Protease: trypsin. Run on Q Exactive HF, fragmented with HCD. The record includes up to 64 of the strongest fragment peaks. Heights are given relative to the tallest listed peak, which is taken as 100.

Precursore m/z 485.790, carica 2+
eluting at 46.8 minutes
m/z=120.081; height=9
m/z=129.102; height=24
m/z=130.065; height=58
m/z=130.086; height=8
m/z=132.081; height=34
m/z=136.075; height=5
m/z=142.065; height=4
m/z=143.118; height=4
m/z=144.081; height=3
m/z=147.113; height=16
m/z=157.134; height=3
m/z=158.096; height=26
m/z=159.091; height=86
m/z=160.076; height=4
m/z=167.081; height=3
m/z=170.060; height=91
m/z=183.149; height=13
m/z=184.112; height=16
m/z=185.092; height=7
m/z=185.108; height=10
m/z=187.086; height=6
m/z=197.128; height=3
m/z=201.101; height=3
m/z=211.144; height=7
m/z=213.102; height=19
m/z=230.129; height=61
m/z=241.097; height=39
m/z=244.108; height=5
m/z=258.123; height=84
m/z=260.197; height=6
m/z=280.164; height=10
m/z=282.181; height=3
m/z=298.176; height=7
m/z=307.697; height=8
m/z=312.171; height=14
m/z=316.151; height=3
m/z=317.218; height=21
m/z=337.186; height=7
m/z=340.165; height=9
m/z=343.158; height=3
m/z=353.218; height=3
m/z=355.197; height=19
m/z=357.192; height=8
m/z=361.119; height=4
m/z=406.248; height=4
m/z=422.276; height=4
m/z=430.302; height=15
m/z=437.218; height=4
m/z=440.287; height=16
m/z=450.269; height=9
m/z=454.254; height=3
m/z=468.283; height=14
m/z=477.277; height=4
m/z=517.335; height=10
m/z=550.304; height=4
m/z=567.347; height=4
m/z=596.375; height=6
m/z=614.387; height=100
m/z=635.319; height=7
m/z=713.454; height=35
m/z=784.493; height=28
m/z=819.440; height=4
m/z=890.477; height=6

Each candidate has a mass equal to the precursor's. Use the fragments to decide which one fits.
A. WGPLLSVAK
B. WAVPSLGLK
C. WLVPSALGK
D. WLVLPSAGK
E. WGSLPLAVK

Answer: B
Number of matched b and y ions: 6 for A, 11 for B, 3 for C, 3 for D and 5 for E.

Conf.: 99%
Ions assigned: 129.102 y1-H2O, 130.086 y1-NH3, 147.113 y1, 159.091 imm W, 167.081 int(PS-H2O), 185.092 int(PS), 197.128 int(VP), 230.129 a2, 258.123 b2, 260.197 y2, 280.164 int(PSL-H2O), 298.176 int(PSL), 307.697 y6(2+), 317.218 y3, 355.197 int(AVPS), 357.192 b3, 430.302 y4, 468.283 int(PSLGL), 477.277 p-NH3(2+), 517.335 y5, 596.375 y6-H2O, 614.387 y6, 713.454 y7, 784.493 y8